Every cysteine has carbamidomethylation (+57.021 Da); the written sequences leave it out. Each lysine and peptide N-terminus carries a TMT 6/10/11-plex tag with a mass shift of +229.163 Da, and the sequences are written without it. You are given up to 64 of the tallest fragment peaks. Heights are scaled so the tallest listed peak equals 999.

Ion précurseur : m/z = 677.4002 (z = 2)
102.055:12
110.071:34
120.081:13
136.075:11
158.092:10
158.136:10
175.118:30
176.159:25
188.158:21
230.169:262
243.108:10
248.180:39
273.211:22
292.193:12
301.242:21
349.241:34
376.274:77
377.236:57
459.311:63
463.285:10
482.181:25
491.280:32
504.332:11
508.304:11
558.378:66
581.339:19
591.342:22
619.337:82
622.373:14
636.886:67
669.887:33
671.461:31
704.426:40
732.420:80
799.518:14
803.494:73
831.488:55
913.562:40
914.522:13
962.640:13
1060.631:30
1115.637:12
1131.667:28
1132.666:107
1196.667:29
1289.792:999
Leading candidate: FNQIVM(+15.99)K
Reliability: 0.99
PTMs: oxidation on M6 | Formula: C56[13C]8H106N12[15N]2O15S | Calculated mass: 1352.7892 Da | Precursor mass error: -2.5 ppm | Backbone bonds with an ion: 6 of 6 | Protein: Large ribosomal subunit protein uL15/eL18 domain-containing protein (NEMVEDRAFT_v1g236404, A7RJH9) | Neutral mass: 1352.786 Da | Order not shown by the fragments: none
Ion assignments:
102.055:12 = ?
110.071:34 = ?
120.081:13 = immonium F
136.075:11 = ?
158.092:10 = ?
158.136:10 = ?
175.118:30 = ?
176.159:25 = ?
188.158:21 = ?
230.169:262 = tag ion
243.108:10 = ?
248.180:39 = ?
273.211:22 = ?
292.193:12 = ?
301.242:21 = ?
349.241:34 = a1
376.274:77 = y1
377.236:57 = b1
459.311:63 = y2-CH4SO
463.285:10 = a2
482.181:25 = ?
491.280:32 = b2
504.332:11 = ?
508.304:11 = ?
558.378:66 = y3-CH4SO
581.339:19 = ?
591.342:22 = a3
619.337:82 = b3
622.373:14 = y3
636.886:67 = ?
669.887:33 = ?
671.461:31 = y4-CH4SO
704.426:40 = a4
732.420:80 = b4
799.518:14 = y5-CH4SO
803.494:73 = a5
831.488:55 = b5
913.562:40 = y6-CH4SO
914.522:13 = b6-CH4SO
962.640:13 = ?
1060.631:30 = ?
1115.637:12 = ?
1131.667:28 = ?
1132.666:107 = ?
1196.667:29 = ?
1289.792:999 = ?

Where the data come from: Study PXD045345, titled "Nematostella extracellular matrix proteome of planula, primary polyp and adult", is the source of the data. Sample origin: Nematostella vectensis. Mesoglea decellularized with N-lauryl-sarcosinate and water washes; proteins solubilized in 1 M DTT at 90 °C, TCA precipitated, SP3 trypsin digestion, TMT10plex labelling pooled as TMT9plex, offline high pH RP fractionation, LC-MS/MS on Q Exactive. The digesting enzyme was trypsin. The measurements were made on Q Exactive.